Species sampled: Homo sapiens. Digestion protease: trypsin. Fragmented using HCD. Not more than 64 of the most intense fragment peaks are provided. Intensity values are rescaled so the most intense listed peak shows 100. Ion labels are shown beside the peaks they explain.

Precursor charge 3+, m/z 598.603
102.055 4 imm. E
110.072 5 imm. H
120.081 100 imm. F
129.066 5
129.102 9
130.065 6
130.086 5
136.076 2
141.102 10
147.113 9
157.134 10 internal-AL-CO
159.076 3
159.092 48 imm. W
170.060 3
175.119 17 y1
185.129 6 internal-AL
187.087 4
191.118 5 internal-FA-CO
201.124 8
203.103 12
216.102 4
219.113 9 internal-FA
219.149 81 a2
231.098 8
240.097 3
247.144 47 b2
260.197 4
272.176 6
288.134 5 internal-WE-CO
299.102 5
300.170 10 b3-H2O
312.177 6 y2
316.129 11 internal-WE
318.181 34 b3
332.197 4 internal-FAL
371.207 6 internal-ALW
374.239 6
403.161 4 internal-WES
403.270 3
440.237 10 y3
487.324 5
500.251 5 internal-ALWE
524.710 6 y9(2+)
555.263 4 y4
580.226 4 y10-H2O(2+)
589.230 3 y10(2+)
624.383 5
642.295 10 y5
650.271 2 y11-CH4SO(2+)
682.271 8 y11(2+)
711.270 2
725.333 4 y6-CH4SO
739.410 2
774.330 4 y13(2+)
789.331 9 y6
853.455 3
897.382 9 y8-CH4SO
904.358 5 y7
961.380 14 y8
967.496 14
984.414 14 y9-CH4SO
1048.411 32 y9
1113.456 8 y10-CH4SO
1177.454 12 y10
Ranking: {"VFALWESGDM[+15.9949]SDQHR": "very strong"}
Chemical formula: C77H112N22O26S
Measured neutral mass: 1792.787 Da
Order not shown by the fragments: V1-F2